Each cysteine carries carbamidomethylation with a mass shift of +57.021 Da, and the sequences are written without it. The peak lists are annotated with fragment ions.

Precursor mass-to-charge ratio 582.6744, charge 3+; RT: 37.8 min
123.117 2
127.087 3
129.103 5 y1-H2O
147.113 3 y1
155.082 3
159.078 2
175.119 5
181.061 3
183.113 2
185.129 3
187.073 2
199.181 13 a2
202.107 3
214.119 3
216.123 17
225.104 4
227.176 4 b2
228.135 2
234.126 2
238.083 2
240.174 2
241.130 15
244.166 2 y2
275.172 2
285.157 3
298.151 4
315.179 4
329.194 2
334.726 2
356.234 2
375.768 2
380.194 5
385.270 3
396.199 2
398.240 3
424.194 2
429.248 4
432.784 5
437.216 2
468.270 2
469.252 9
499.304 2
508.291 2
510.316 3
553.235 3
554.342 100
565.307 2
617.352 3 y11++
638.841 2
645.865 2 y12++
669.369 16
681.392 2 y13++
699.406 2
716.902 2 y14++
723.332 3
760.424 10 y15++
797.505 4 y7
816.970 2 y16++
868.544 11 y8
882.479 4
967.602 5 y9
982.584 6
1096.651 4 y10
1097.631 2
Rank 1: LLSAAGHEVAGIIRNPK
Confidence: 99%
Mods: none
Monoisotopic mass: 1744.9948 Da
Precursor mass error: +3.8 ppm
Intensity explained: 20%
Neutral mass: 1745.001 Da
Order not fixed by the main ion series: G11-N15
Looks chimeric with: IAVNVPSGVPGR [z=2] - y1 175.119 | b2 185.129 | y3 329.194 | b4 398.240 | y7 669.369 | y9 882.479

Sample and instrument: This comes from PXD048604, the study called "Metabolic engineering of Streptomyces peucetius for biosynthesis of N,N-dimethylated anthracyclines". The biological source of the sample is Streptomyces peucetius subsp. caesius. Enzymatic digestion was performed using trypsin. Which instrument and fragmentation? Q Exactive HF and HCD.